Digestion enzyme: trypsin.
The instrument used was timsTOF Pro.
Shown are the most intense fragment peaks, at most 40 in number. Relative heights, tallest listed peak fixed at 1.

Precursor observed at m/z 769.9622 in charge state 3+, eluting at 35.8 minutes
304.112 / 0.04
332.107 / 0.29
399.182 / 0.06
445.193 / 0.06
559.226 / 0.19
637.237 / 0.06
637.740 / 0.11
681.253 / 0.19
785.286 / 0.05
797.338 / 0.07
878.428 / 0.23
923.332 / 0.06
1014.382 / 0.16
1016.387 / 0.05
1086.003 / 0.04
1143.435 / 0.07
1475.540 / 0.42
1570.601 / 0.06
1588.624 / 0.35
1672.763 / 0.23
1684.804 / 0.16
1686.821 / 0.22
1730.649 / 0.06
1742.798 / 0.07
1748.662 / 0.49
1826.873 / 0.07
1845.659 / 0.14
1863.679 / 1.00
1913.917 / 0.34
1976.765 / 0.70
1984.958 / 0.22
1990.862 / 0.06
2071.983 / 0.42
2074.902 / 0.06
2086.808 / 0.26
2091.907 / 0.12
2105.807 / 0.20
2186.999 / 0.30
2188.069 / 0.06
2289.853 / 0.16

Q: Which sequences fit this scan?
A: SDELDC[+57.0215]LNSMEGC[+57.0215]THHC[+57.0215]DK 99%

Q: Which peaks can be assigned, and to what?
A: 1863.679 (y(15)); 1976.765 (y(16)); 1748.662 (y(14)); 1475.540 (y(12)); 1588.624 (y(13)); 332.107 (b(3)); 2105.807 (y(17)); 681.253 (y(11)++); 559.226 (y(4)); 1014.382 (y(8)); 1845.659 (y(15)-H2O); 637.740 (y(10)++); 797.338 (y(6)); 1143.435 (y(9)); 1730.649 (y(14)-H2O); 923.332 (y(15)-H2O++); 445.193 (b(4)); 1570.601 (y(13)-H2O); 1016.387 (b(9)-H2O); 304.112 (a(3))

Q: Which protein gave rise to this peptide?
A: EGF-like domain-containing protein (A0A8C7LTB3, Oncorhynchus mykiss), residues 290 to 308; number of other genes with the same peptide: 3.

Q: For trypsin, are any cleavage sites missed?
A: None.